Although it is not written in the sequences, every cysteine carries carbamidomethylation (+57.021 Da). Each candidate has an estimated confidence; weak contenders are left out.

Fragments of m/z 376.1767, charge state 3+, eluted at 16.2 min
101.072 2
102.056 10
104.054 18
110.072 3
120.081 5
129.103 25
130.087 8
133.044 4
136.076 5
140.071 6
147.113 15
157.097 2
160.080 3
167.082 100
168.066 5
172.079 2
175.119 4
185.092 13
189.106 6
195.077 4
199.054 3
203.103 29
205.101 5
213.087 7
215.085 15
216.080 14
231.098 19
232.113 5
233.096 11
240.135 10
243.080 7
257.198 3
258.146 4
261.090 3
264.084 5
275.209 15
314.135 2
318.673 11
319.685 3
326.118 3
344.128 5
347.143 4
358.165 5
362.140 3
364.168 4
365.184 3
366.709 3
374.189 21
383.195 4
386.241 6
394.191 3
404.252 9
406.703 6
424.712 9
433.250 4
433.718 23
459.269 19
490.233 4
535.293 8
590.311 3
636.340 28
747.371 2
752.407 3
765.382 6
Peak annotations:
ion	m/z
y1 +K	147.113
y2 +K	275.209
y3 +E	404.252
y4 +M	535.293
y5 +T	636.340
y5 2+	318.673
y6 +E	765.382
y6 2+	383.195
y7 2+ +T	433.718
b2 +EM	261.090
b3 +T	362.140
y1-H2O	129.103
y1-NH3	130.087
y2-H2O	257.198
y3-H2O	386.241
y6-H2O	747.371
y6-H2O 2+	374.189
y7-H2O 2+	424.712
y8-H2O 2+	490.233
b2-H2O	243.080
b3-H2O	344.128
a1	102.056
a2	233.096
M immonium	104.054
Rank 1: EMTETMEKK
Estimated confidence: almost certain, 99%
Modified residues: none
Theoretical neutral mass: 1125.5046 Da
Precursor mass error: +3.3 ppm
Matched intensity: 42%
Bonds covered: 7 of 8
Source protein: Unconventional myosin-Va (MYO5A, Q9Y4I1)
Location: 1051-1059

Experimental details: Species: Homo sapiens. Sample details: strain: HUVEC; material: endothelial cell lysate immunoprecipitate; treatment: VEGF; time: 60 min; method: nanoLC-MS/MS Q Exactive, label-free DDA. Peptides were produced with trypsin as the protease. Frag. method: HCD.